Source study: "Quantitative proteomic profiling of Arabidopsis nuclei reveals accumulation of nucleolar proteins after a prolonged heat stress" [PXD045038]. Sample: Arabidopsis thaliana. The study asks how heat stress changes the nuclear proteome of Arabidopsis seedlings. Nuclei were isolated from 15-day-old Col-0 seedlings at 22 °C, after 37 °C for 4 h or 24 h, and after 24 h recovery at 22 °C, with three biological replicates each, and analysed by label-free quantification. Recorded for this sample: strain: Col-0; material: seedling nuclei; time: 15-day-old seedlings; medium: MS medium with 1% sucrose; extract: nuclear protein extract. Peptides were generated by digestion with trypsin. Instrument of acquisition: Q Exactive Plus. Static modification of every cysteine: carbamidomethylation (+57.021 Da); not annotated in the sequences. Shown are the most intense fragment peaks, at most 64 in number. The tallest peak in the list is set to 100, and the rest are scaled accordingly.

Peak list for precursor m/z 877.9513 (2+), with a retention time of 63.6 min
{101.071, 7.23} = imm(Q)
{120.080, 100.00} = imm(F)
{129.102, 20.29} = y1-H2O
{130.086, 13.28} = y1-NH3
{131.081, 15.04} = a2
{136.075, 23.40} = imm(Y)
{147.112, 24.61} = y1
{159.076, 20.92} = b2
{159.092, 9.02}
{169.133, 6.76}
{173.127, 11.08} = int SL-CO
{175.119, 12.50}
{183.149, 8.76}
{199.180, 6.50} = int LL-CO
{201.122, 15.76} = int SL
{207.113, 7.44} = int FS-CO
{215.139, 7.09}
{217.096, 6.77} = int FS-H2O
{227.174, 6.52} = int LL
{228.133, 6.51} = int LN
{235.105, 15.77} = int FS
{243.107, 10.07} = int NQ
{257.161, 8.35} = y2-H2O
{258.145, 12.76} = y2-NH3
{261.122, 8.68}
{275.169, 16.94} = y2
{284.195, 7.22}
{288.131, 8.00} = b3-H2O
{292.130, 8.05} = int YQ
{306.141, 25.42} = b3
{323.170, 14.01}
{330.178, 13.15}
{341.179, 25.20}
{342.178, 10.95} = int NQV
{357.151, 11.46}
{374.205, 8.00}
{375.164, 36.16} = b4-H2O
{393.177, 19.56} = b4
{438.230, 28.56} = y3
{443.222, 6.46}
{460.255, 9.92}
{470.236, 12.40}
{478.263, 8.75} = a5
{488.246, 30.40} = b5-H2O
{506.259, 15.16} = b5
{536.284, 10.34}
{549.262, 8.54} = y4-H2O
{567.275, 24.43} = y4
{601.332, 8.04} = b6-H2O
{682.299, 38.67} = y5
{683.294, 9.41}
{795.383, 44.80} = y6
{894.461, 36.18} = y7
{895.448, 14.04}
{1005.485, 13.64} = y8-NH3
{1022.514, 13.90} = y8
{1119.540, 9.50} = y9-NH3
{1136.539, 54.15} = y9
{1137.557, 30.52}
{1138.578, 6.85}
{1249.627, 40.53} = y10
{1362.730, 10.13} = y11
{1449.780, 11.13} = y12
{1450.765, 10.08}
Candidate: SAFSLLNQVLDEYQK
Conf.: 0.99
Modified residues: none
Calculated monoisotopic mass: 1753.8887 Da
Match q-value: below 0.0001